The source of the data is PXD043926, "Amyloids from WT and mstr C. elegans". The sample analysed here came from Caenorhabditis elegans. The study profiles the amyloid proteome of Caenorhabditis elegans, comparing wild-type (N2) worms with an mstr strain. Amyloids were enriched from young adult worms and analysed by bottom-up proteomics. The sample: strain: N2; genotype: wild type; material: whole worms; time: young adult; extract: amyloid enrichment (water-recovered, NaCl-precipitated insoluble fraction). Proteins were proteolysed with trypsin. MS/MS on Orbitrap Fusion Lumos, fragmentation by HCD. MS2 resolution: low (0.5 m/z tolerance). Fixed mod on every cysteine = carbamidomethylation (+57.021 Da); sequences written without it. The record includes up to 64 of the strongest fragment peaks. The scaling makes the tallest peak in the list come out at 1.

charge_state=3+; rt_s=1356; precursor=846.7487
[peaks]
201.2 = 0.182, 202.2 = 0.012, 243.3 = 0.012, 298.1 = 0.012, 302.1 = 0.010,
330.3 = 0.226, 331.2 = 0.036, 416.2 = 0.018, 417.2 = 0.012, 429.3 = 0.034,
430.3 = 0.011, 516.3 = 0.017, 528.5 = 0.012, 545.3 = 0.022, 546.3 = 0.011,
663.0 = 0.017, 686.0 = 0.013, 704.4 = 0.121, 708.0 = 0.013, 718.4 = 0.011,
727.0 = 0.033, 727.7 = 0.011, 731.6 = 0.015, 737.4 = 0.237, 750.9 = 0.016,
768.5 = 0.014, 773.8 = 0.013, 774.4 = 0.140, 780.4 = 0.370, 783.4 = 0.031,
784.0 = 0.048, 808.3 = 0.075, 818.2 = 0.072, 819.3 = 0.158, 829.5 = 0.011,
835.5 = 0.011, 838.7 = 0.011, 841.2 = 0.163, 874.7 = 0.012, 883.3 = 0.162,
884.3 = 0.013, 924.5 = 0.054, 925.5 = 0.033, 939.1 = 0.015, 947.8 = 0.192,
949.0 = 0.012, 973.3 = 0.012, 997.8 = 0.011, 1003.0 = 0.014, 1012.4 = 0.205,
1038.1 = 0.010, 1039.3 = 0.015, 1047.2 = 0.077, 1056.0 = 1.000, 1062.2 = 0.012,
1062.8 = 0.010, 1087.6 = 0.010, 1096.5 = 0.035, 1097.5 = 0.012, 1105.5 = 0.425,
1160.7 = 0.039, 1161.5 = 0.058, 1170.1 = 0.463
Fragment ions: b2 (201.2) | b3 (330.3) | b4 (429.3) | b4 isotope (430.3) | y4 (545.3) | y17+++ (704.4) | y11++ (727.0) | y18+++ (737.4) | b7 (774.4) | y19+++ (780.4) | y12++ (783.4) | b14++ (808.3) | y13++ (819.3) | precursor-H2O+++ (841.2) | y14++ (883.3) | y7 (924.5) | y7 isotope (925.5) | y15++ (947.8) | y16++ (1012.4) | y17++ (1056.0) | y18++ (1105.5) | y19-H2O++ (1160.7)
Putative peptide: SLEVSEEKALQREDSYEEQIR
Reliability: 0.99
Modified residues: none | Formula: C106H172N30O42 | Calculated monoisotopic mass: 2537.2245 Da | Precursor error: -0.1 ppm | Bond coverage: 11 of 20 | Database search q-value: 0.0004 | Source protein: Tropomyosin isoforms c/e (lev-11, Q27249) | Organism: Caenorhabditis elegans | Precursor neutral mass: 2537.224 Da | Stretches of unproven order: S1-L2, Q11-D14, S15-E17, E18-R21